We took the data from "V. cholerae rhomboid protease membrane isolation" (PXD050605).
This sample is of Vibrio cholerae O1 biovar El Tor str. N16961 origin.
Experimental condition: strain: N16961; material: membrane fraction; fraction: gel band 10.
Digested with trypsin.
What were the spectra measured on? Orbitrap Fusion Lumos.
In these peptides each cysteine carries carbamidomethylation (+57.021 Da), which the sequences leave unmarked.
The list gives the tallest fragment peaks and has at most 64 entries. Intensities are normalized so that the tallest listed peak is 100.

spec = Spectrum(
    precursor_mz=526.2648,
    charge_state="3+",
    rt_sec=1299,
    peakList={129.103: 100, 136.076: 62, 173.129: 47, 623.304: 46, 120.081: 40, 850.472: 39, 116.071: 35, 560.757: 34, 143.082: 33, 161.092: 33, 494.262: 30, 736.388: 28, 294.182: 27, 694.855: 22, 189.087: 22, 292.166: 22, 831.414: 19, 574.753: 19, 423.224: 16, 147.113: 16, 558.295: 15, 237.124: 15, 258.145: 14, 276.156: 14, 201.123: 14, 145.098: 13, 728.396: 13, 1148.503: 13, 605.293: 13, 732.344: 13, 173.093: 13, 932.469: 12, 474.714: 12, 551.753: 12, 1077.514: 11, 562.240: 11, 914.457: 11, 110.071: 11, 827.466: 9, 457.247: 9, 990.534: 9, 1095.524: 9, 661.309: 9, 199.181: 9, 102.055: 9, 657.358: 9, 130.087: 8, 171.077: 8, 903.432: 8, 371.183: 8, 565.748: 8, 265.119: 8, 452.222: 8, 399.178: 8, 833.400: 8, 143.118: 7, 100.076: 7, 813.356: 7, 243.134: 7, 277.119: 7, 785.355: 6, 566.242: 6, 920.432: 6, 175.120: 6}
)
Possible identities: {"STGFGHYVAVTYKF": "50%", "TSGFGHYVAVTYKF": "40%"}
The evidence is split between these peptides.
Neutral mass: 1575.773 Da
Peak annotations (first sequence):
110.07	imm(H)
120.08	imm(F)
136.08	imm(Y)
161.09	a2
171.08	b2-H2O
189.09	b2
294.18	y2
399.18	internal-GFGH
457.25	y3
558.30	y4
657.36	y5
694.86	y12^2+
728.40	y6
827.47	y7
920.43	b9
990.53	y8